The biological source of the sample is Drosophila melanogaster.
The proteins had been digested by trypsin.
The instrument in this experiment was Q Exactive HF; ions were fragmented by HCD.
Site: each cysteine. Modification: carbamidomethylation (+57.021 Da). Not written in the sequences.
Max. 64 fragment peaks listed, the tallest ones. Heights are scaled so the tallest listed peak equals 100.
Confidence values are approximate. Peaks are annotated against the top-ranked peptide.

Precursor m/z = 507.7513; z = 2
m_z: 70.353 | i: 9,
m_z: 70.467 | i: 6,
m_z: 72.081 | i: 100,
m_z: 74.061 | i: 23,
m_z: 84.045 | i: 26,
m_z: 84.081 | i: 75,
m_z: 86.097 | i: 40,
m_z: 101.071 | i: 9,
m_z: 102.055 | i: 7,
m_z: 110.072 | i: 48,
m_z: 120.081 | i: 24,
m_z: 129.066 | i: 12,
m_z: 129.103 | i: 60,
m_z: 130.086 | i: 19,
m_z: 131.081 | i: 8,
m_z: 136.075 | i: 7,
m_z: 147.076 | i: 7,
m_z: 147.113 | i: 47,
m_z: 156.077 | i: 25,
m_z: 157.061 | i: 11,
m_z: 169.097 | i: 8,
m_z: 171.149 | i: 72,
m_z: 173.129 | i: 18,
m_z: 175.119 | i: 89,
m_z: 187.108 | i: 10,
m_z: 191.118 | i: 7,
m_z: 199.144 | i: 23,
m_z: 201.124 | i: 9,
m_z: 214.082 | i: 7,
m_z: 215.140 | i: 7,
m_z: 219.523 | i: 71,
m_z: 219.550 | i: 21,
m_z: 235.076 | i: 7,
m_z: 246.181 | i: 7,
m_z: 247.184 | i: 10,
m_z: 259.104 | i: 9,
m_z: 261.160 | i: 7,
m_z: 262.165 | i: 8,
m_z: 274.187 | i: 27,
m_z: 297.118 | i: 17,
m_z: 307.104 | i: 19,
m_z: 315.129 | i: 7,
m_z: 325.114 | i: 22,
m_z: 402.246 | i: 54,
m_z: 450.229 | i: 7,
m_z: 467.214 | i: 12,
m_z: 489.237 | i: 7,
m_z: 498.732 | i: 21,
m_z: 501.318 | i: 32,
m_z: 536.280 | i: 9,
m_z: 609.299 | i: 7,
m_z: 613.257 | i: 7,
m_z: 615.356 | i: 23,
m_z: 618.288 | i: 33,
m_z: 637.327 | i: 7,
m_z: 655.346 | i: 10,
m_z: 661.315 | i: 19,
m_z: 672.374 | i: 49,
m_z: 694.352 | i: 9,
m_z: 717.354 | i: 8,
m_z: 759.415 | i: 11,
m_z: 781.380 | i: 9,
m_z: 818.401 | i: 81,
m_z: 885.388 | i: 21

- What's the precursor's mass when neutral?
  From (m/z − 1.00728) × 2 we get 1013.488 Da.

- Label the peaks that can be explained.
  72.081 = Imm-V; 84.045 = a1; 101.071 = Imm-Q; 175.119 = y1; 259.104 = internal-SGN; 274.187 = y2; 325.114 = b4-H2O; 402.246 = y3; 501.318 = y4; 613.257 = b7; 615.356 = y5; 655.346 = y6-NH3; 672.374 = y6; 759.415 = y7

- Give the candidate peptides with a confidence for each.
  (pyro)-QGSSGNVQVR (confidence 99%)

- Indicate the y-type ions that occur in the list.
  y1, y2, y3, y4, y5, y6 and y7.

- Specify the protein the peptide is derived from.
  Translocon-associated protein subunit delta (Tapdelta, Q7KLX3), residues 89 to 98.

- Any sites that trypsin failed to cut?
  No missed sites.